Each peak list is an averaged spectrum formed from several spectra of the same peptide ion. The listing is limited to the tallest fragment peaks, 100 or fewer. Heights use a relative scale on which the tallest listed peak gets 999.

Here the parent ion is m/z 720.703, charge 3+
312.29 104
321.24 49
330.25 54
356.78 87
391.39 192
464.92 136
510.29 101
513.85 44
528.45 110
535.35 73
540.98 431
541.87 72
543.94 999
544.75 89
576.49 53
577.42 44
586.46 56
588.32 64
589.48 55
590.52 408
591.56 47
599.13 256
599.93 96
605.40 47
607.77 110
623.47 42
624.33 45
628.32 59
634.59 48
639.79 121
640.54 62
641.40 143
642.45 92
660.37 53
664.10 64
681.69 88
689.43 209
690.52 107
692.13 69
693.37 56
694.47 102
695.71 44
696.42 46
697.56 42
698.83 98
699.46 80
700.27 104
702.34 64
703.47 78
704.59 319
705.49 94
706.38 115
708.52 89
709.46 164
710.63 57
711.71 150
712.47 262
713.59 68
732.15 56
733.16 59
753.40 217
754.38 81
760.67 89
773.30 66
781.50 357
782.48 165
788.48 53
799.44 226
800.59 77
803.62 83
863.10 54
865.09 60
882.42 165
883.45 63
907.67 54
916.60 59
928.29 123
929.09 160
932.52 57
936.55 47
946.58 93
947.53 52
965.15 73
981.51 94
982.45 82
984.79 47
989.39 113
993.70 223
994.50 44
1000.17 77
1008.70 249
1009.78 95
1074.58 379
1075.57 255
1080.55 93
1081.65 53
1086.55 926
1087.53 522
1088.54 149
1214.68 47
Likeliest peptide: [iTRAQ4plex]-GGAPTLASFQPGGSVTFEHR, 0.99
Mods: an iTRAQ 4-plex tag on the N-terminus; Theoretical neutral mass: 2159.0882 Da; Explained intensity: 48%; Bonds covered: 14 of 19
Peak annotations:
mz,ion
543.94,y10++
1086.55,y10+
1087.53,y10+ isotope
1074.58,b10+
781.50,b8-H2O+
712.47,b7+
1075.57,b10+ isotope
799.44,b8+
993.70,b19++
689.43,y5+
782.48,b8-H2O+ isotope
641.40,b6+
989.39,y9+
607.77,y11++
528.45,b5+
690.52,y5+ isotope
312.29,y2+
694.47,b7-H2O+
510.29,b5-H2O+
946.58,b9+
760.67,y14++
681.69,y12++
800.59,b8+ isotope
713.59,b7+ isotope
588.32,y4+
932.52,y8+
586.46,b11++
330.25,b3+
788.48,y6+
947.53,b9+ isotope
1214.68,y11+
623.47,b6-H2O+

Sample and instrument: The sample was prepared from Arabidopsis thaliana. Fragmented using CID. Expect fragment mass errors of up to 0.5 m/z.